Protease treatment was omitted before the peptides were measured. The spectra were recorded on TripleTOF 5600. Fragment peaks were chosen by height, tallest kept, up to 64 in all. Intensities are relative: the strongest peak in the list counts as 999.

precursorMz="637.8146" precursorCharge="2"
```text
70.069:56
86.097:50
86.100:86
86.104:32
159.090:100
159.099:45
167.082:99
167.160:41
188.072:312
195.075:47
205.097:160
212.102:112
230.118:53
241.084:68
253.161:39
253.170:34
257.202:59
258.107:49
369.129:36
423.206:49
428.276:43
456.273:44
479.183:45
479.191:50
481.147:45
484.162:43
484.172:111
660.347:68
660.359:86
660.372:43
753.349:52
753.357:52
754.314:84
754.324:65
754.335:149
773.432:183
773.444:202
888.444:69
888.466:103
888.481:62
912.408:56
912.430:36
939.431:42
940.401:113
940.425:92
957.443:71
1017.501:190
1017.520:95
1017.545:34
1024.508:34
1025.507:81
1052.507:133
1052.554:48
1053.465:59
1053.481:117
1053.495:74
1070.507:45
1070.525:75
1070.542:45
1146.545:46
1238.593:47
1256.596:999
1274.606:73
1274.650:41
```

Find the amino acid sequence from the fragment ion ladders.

The precursor m/z of 637.8146 at charge 2+ translates to a neutral mass of 1273.615 Da.

Here is the y series, read from the C-terminus and starting from water plus a proton (19.018):
y1 205.097: +186.079 = W
y? 660.359: +455.262 = a stretch that the mass alone does not identify
y? 773.444: +113.085 = L/I
y? 888.466: +115.022 = D
y? 1017.520: +129.054 = E
y? 1146.545: +129.025 = E
The last y ion falls 128.08 short of MH+, which corresponds to Q

b series, N-terminal residue first, counted from a proton (1.007):
b2 258.107: +257.100 = perhaps A + W, or E + Q (order unknown)
b? 957.443: +699.336 = a stretch that the mass alone does not identify
b? 1070.525: +113.082 = L/I
Beyond the last b ion, up to the whole peptide (MH+, less water): 186.09 = W

b 957.443 plus y 660.359 differs from the neutral mass plus two protons by 342.17 = perhaps R + W (order unknown)

That gives QEEDL{342.17}LW; these steps do not settle the rest. Mass does not tell L from I, so L stands for either.

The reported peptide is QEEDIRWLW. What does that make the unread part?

342.17: RW, 342.180 by calculation
Calculated mass 1273.609 Da; observed 1273.615 Da.

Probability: 99%
Labelled peaks: 86.097 immonium L/I, 159.090 immonium W, 205.097 y1, 230.118 a2, 241.084 b2-17, 258.107 b2, 456.273 int. IRW, 484.172 b4-18, 660.359 y4, 753.349 b6-18, 754.335 b6-17, 773.444 y5, 888.466 y6, 939.431 b7-18, 940.425 b7-17, 957.443 b7, 1017.520 y7, 1052.507 b8-18, 1053.495 b8-17, 1070.525 b8, 1146.545 y8, 1274.606 prec